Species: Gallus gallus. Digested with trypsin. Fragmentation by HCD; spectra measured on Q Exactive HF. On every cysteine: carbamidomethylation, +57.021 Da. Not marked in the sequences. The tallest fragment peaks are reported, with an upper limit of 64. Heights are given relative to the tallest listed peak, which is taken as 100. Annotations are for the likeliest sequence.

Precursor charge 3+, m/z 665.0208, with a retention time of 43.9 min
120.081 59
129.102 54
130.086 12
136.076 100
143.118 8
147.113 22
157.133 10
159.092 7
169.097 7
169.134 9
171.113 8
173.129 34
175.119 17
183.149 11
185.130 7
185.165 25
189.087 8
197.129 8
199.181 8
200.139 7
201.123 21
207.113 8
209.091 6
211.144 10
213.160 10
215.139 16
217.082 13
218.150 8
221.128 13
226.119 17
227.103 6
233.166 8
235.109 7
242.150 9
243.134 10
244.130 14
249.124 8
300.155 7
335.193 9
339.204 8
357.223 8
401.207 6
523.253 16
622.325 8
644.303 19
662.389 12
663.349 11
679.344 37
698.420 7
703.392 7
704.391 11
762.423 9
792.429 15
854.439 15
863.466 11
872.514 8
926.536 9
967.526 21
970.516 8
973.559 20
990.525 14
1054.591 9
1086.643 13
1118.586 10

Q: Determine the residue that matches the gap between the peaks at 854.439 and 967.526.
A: The spacing of 113.087 matches leucine or isoleucine (L/I), whose residue mass is 113.084.

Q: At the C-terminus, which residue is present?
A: Lysine (K).

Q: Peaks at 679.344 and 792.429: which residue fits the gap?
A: A residue mass of 113.084, that of leucine or isoleucine (L/I), matches the observed gap of 113.085.

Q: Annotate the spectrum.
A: 147.113: y(1) +K, 335.193: y(3) +ST, 523.253: y(5) +GM, 622.325: y(6) +V, 679.344: y(7) +G, 792.429: y(8) +L, 863.466: y(9) +A, 644.303: b(5), 854.439: b(7) +PI, 967.526: b(8) +L, 129.102: y(1)-H2O, 130.086: y(1)-NH3, 159.092: y(3)-H2O^2, 242.150: internal ALG, 136.076: imm. Y

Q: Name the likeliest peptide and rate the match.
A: YTHLEPILYALGVGMSTK (very high, 99%)

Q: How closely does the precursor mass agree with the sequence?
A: Error +0.8 ppm vs. calculated m/z 665.0203.